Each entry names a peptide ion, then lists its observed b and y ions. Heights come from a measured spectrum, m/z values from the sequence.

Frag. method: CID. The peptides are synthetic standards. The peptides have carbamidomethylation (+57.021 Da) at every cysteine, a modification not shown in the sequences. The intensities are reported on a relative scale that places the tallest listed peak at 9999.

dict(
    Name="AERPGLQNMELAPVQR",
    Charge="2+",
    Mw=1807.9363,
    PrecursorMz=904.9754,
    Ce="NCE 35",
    data=[(357.188, 1700, "b(3)+"), (499.299, 3401, "y(4)+"), (511.262, 200, "b(5)+"), (563.769, 200, "b(10)++"), (570.336, 1700, "y(5)+"), (620.311, 200, "b(11)++"), (624.346, 500, "b(6)+"), (655.830, 400, "b(12)++"), (683.420, 5400, "y(6)+"), (704.356, 200, "b(13)++"), (726.885, 2199, "y(13)++"), (752.405, 700, "b(7)+"), (753.890, 300, "b(14)++"), (804.936, 9999, "y(14)++"), (812.462, 1800, "y(7)+"), (817.920, 100, "b(15)++"), (866.448, 1000, "b(8)+"), (869.457, 400, "y(15)++"), (943.503, 1600, "y(8)+"), (997.488, 700, "b(9)+"), (1057.546, 2400, "y(9)+"), (1126.531, 5698, "b(10)+"), (1185.604, 1600, "y(10)+"), (1239.615, 2099, "b(11)+"), (1298.688, 600, "y(11)+"), (1310.652, 8998, "b(12)+"), (1355.710, 800, "y(12)+"), (1452.763, 9999, "y(13)+"), (1506.773, 1600, "b(14)+"), (1634.832, 3798, "b(15)+")]
)

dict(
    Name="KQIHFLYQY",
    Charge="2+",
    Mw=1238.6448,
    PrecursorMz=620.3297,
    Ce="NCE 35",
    data=[(310.140, 600, "y(2)+"), (370.245, 500, "b(3)+"), (465.763, 600, "b(7)++"), (473.203, 900, "y(3)+"), (507.304, 1500, "b(4)+"), (529.793, 9999, "b(8)++"), (586.287, 400, "y(4)+"), (654.372, 1000, "b(5)+"), (733.356, 600, "y(5)+"), (767.456, 1999, "b(6)+"), (870.414, 1000, "y(6)+"), (930.520, 2199, "b(7)+"), (983.499, 200, "y(7)+"), (1058.578, 200, "b(8)+"), (1111.557, 300, "y(8)+")]
)

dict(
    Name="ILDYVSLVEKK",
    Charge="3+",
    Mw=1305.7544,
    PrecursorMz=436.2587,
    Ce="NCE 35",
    data=[(227.175, 800, "b(2)+"), (275.208, 300, "y(2)+"), (404.250, 200, "y(3)+"), (483.287, 500, "y(8)++"), (503.319, 200, "y(4)+"), (540.800, 9999, "y(9)++"), (597.342, 4599, "y(10)++")]
)

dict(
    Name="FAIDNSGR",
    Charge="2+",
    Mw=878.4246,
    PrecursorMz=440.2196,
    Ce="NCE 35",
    data=[(219.113, 5200, "b(2)+"), (232.140, 300, "y(2)+"), (319.172, 500, "y(3)+"), (331.167, 2300, "y(6)++"), (332.197, 1100, "b(3)+"), (366.685, 200, "y(7)++"), (433.215, 1300, "y(4)+"), (447.224, 500, "b(4)+"), (548.242, 5698, "y(5)+"), (561.267, 200, "b(5)+"), (661.326, 9999, "y(6)+"), (732.363, 800, "y(7)+")]
)

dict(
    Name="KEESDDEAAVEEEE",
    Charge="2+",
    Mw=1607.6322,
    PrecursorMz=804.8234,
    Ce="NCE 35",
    data=[(277.103, 1235, "y(2)+"), (387.187, 370, "b(3)+"), (406.146, 1111, "y(3)+"), (452.680, 247, "b(8)++"), (474.219, 123, "b(4)+"), (488.199, 123, "b(9)++"), (535.188, 2839, "y(4)+"), (537.733, 370, "b(10)++"), (589.246, 494, "b(5)+"), (602.254, 864, "b(11)++"), (634.257, 2346, "y(5)+"), (666.776, 1852, "b(12)++"), (704.273, 1482, "b(6)+"), (705.294, 1975, "y(6)+"), (731.297, 9999, "b(13)++"), (776.331, 1357, "y(7)+"), (833.316, 1357, "b(7)+"), (904.353, 2221, "b(8)+"), (905.373, 987, "y(8)+"), (975.390, 4443, "b(9)+"), (1020.400, 370, "y(9)+"), (1074.459, 9750, "b(10)+"), (1135.427, 123, "y(10)+"), (1203.501, 5307, "b(11)+"), (1222.459, 370, "y(11)+"), (1332.544, 4074, "b(12)+"), (1351.502, 247, "y(12)+"), (1461.586, 494, "b(13)+")]
)

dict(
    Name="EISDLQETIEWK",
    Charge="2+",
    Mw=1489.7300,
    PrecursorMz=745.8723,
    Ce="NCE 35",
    data=[(243.134, 700, "b(2)+"), (333.192, 3798, "y(2)+"), (445.193, 1500, "b(4)+"), (462.235, 6298, "y(3)+"), (523.779, 200, "y(8)++"), (558.277, 1899, "b(5)+"), (575.319, 3899, "y(4)+"), (581.293, 300, "y(9)++"), (624.809, 3200, "y(10)++"), (676.366, 6298, "y(5)+"), (681.351, 300, "y(11)++"), (686.336, 1700, "b(6)+"), (805.409, 9301, "y(6)+"), (815.378, 1100, "b(7)+"), (916.426, 2700, "b(8)+"), (933.468, 9999, "y(7)+"), (1029.510, 2099, "b(9)+"), (1046.552, 2400, "y(8)+"), (1158.552, 2300, "b(10)+"), (1161.579, 1800, "y(9)+"), (1248.611, 7001, "y(10)+"), (1344.632, 1800, "b(11)+")]
)

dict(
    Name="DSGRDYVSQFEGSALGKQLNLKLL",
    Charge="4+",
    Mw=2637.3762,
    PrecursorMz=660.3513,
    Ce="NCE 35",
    data=[(245.186, 200, "y(2)+"), (347.643, 100, "b(6)++"), (373.281, 200, "y(3)+"), (397.177, 900, "b(7)++"), (416.189, 100, "b(4)+"), (440.693, 800, "b(8)++"), (485.326, 200, "y(8)++"), (486.365, 300, "y(4)+"), (504.723, 1100, "b(9)++"), (513.837, 1800, "y(9)++"), (531.216, 200, "b(5)+"), (544.322, 2300, "y(15)+++"), (570.379, 2099, "y(10)++"), (578.257, 1700, "b(10)++"), (587.009, 1100, "y(16)+++"), (600.408, 1300, "y(5)+"), (605.898, 1600, "y(11)++"), (616.019, 2700, "y(17)+++"), (642.778, 2099, "b(11)++"), (649.414, 900, "y(12)++"), (671.289, 200, "b(12)++"), (677.924, 8197, "y(13)++"), (680.332, 400, "b(19)+++"), (694.279, 800, "b(6)+"), (703.397, 200, "y(19)+++"), (713.492, 300, "y(6)+"), (714.805, 300, "b(13)++"), (718.347, 200, "b(20)+++"), (741.739, 1000, "y(20)+++"), (742.446, 7797, "y(14)++"), (750.323, 1100, "b(14)++"), (756.041, 200, "b(21)+++"), (793.348, 3401, "b(7)+"), (798.740, 800, "b(22)+++"), (806.866, 2099, "b(15)++"), (812.780, 600, "y(22)+++"), (815.980, 9999, "y(15)++"), (835.376, 300, "b(16)++"), (836.434, 1000, "b(23)+++"), (841.551, 200, "y(7)+"), (880.380, 2900, "b(8)+"), (899.424, 400, "b(17)++"), (923.525, 4799, "y(17)++"), (963.453, 1200, "b(18)++"), (973.060, 200, "y(18)++"), (1008.438, 1000, "b(9)+"), (1019.995, 200, "b(19)++"), (1077.016, 100, "b(20)++"), (1133.559, 200, "b(21)++")]
)

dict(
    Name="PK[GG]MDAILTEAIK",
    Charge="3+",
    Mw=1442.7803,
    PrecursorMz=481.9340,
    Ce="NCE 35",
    data=[(147.113, 200, "y(1)+"), (260.197, 400, "y(2)+"), (281.166, 400, "y(5)++"), (329.155, 1300, "b(5)++"), (331.234, 400, "y(3)+"), (337.708, 6401, "y(6)++"), (385.697, 8700, "b(6)++"), (394.250, 1400, "y(7)++"), (429.768, 400, "y(8)++"), (442.239, 7099, "b(7)++"), (460.277, 1700, "y(4)+"), (471.238, 600, "b(3)+"), (492.763, 800, "b(8)++"), (557.284, 200, "b(9)++"), (561.324, 8100, "y(5)+"), (586.265, 400, "b(4)+"), (592.803, 1600, "b(10)++"), (649.345, 2199, "b(11)++"), (657.302, 7001, "b(5)+"), (673.871, 200, "y(11)++"), (674.408, 9999, "y(6)+"), (770.387, 5497, "b(6)+"), (787.492, 200, "y(7)+"), (883.471, 200, "b(7)+")]
)

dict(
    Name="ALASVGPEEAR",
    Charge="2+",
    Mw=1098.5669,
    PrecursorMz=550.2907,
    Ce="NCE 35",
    data=[(185.128, 500, "b(2)+"), (246.156, 200, "y(2)+"), (256.166, 500, "b(3)+"), (329.661, 200, "y(6)++"), (343.198, 500, "b(4)+"), (379.196, 300, "y(7)++"), (422.712, 200, "y(8)++"), (442.266, 2099, "b(5)+"), (458.230, 1600, "y(9)++"), (499.287, 700, "b(6)+"), (601.294, 2700, "y(5)+"), (658.315, 9999, "y(6)+"), (757.384, 1300, "y(7)+"), (844.416, 1400, "y(8)+"), (854.425, 200, "b(9)+"), (915.453, 1500, "y(9)+")]
)

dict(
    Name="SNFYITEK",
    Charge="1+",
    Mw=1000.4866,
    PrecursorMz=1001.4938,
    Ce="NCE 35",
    data=[(349.151, 5800, "b(3)+"), (377.203, 9999, "y(3)+"), (490.287, 7699, "y(4)+"), (512.214, 5898, "b(4)+"), (625.298, 4499, "b(5)+"), (653.350, 6401, "y(5)+"), (726.346, 3501, "b(6)+"), (800.419, 6601, "y(6)+"), (855.388, 3701, "b(7)+"), (914.462, 500, "y(7)+")]
)

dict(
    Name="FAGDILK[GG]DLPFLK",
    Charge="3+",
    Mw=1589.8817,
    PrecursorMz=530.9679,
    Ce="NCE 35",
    data=[(219.113, 1700, "b(2)+"), (260.197, 200, "y(2)+"), (276.134, 100, "b(3)+"), (391.161, 1200, "b(4)+"), (407.265, 400, "y(3)+"), (430.237, 900, "b(7)++"), (487.751, 7099, "b(8)++"), (504.318, 8300, "y(4)+"), (544.293, 1999, "b(9)++"), (600.871, 1899, "y(9)++"), (617.402, 3798, "y(5)+"), (658.385, 300, "y(10)++"), (666.353, 400, "b(11)++"), (686.895, 9999, "y(11)++"), (722.414, 2400, "y(12)++"), (722.895, 2700, "b(12)++"), (732.429, 4699, "y(6)+"), (859.467, 200, "b(7)+"), (974.567, 700, "y(7)+"), (1087.651, 200, "y(8)+")]
)

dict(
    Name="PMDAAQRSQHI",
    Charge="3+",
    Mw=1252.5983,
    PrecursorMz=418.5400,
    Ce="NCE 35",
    data=[(132.102, 200, "y(1)+"), (229.101, 600, "b(2)+"), (269.161, 400, "y(2)+"), (344.127, 500, "b(3)+"), (384.709, 100, "y(6)++"), (385.684, 200, "b(7)++"), (455.746, 1899, "y(8)++"), (484.251, 400, "y(4)+"), (493.230, 400, "b(9)++"), (513.260, 9999, "y(9)++"), (561.759, 2700, "b(10)++"), (578.780, 7001, "y(10)++"), (985.452, 100, "b(9)+")]
)